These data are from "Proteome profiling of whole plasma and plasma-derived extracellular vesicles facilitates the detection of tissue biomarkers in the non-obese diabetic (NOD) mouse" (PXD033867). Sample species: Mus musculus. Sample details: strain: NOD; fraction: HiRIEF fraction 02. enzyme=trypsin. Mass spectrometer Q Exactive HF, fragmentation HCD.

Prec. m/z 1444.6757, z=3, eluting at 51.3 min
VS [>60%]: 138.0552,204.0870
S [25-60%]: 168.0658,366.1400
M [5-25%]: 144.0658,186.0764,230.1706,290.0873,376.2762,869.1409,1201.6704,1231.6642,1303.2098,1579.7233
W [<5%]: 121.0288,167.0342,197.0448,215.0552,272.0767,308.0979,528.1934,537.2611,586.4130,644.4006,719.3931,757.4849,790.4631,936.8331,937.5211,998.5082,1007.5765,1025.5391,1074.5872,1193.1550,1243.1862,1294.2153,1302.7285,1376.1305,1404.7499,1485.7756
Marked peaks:
* 138.0552 = HexNAc fragment
* 204.0870 = HexNAc
* 168.0658 = HexNAc-2H2O
* 366.1400 = HexHexNAc
* 186.0764 = HexNAc-H2O
* 290.0873 = NeuGc-H2O
* 1303.2098 = Y1^2+
* 376.2762 = y1
* 230.1706 = cleaved tag
* 144.0658 = HexNAc fragment
* 869.1409 = Y1^3+
* 1201.6704 = Y0^2+
* 308.0979 = NeuGc
* 790.4631 = y5
* 1404.7499 = Y2^2+
* 757.4849 = b5
* 1485.7756 = Y3^2+
* 644.4006 = b4
* 528.1934 = Hex2HexNAc
* 1074.5872 = y7
* 936.8331 = Y2^3+
Rank 1: [+229.1629]-GLMLLLN[+1929.6719]DTQHFSNNVK[+229.1629] 0.90
Modifications: a TMT 6/10/11-plex tag on the N-terminus, an N-glycan of composition HexNAc4Hex5NeuGc1 on N7 and a TMT 6/10/11-plex tag on K17 | Calculated monoisotopic mass: 4330.9913 Da | Matched intensity: 85% | Species: Mus musculus | Residues the ladder does not order: G1-L4, L6-Q10, H11-F12, S13-V16